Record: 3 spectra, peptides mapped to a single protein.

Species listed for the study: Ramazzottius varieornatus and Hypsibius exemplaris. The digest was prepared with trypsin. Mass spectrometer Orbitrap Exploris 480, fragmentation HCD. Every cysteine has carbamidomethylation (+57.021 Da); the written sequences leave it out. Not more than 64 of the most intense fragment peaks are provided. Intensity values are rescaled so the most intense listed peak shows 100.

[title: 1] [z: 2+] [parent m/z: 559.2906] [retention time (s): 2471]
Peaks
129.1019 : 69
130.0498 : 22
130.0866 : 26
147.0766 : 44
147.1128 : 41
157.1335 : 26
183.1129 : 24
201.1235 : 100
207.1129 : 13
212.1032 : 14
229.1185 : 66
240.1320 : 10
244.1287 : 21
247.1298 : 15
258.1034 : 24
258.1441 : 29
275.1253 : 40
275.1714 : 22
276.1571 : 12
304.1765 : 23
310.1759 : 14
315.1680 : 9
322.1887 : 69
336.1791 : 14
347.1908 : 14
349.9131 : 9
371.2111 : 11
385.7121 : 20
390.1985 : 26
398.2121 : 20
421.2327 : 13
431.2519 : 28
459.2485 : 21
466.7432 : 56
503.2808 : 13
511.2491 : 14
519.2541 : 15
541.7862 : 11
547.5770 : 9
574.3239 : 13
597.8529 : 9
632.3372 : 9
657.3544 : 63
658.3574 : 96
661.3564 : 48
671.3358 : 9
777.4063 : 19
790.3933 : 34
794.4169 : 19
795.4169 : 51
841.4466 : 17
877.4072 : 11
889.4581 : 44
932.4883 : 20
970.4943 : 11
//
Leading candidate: EVVESAIDKQ (confident)
Marked peaks:
mz,ion
130.0498,y1-NH3+
147.0766,y1+
201.1235,a2+
229.1185,b2+
258.1441,y2-NH3+
275.1714,y2+
310.1759,b3-H2O+
390.1985,y3+
503.2808,y4+
574.3239,y5+
661.3564,y6+
790.3933,y7+
889.4581,y8+

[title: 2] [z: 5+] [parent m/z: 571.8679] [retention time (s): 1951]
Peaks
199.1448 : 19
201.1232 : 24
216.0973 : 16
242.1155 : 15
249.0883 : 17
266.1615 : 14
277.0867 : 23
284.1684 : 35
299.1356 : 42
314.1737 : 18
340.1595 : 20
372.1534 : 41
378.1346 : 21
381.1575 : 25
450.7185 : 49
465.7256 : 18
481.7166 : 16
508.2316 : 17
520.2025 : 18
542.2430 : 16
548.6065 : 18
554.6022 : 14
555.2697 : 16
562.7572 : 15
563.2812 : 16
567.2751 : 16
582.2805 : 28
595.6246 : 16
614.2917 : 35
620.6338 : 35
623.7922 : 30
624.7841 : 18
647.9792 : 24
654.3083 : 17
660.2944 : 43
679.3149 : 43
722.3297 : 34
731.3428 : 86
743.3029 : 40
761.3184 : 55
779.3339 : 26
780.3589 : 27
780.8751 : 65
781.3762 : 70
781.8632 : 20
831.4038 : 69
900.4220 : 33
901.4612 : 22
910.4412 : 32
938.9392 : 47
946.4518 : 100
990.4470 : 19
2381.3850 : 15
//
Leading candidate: M[Oxidation]ETAAGTTVTGGTTVSQHTEVTHEEHK (confident)
Marked peaks:
mz,ion
201.1232,internal-TV
216.0973,internal-SQ
249.0883,a2+
266.1615,y2-H2O+
277.0867,b2+
284.1684,y2+
340.1595,y5++
378.1346,b3+
520.2025,b5+
554.6022,y14+++
555.2697,y9++
623.7922,y10++
679.3149,y5+
722.3297,y12-H2O++
731.3428,y12++
761.3184,b8-H2O+
779.3339,b8+
780.3589,y6+
780.8751,y13++
781.3762,y13++ isotope
831.4038,y14++
910.4412,y16++
938.9392,y17++
990.4470,y8-H2O+

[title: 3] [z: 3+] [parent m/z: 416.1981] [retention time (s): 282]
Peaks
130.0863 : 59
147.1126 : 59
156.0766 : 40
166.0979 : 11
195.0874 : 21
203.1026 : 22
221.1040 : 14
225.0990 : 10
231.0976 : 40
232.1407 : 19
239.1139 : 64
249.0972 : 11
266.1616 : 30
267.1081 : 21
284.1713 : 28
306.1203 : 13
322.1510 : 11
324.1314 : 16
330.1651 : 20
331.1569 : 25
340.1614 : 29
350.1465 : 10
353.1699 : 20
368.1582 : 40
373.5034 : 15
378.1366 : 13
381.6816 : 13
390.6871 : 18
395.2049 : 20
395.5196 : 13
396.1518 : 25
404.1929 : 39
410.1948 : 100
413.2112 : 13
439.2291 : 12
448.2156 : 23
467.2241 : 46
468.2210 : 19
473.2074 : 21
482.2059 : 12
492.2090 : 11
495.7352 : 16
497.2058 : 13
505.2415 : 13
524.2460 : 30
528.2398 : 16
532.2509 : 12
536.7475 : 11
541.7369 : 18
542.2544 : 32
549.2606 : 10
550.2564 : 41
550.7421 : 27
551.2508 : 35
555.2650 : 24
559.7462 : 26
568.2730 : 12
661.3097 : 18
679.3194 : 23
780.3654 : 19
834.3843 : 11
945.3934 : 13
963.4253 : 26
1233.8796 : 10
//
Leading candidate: HTEVTHEEHK (confident)
Marked peaks:
mz,ion
130.0863,y1-NH3+
147.1126,y1+
203.1026,internal-TE-CO
221.1040,b2-H2O+
231.0976,internal-TE
239.1139,b2+
249.0972,internal-HE-H2O
266.1616,y2-H2O+
267.1081,internal-HE
284.1713,y2+
330.1651,internal-TEV
331.1569,y5-H2O++
340.1614,y5++
350.1465,b3-H2O+
353.1699,b6++
368.1582,b3+
381.6816,y6-H2O++
390.6871,y6++
395.2049,y3-H2O+
396.1518,internal-HEE
410.1948,p-H2O+++
413.2112,y3+
439.2291,a4+
467.2241,b4+
473.2074,b8-H2O++
482.2059,b8++
495.7352,y8-H2O++
524.2460,y4-H2O+
541.7369,b9-H2O++
542.2544,y4+
550.2564,b5-H2O+
550.7421,b9++
555.2650,y9++
568.2730,b5+
661.3097,y5-H2O+
679.3194,y5+
780.3654,y6+
834.3843,b7+
945.3934,b8-H2O+
963.4253,b8+

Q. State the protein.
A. CAHS6 (RvY_01096-1, A0A1D1UM97, Ramazzottius varieornatus).

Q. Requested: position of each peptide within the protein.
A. EVVESAIDKQ (156-165), METAAGTTVTGGTTVSQHTEVTHEEHK (204-230), HTEVTHEEHK (221-230).

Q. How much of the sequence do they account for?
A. Coverage by residue: 37 of 243 (15%).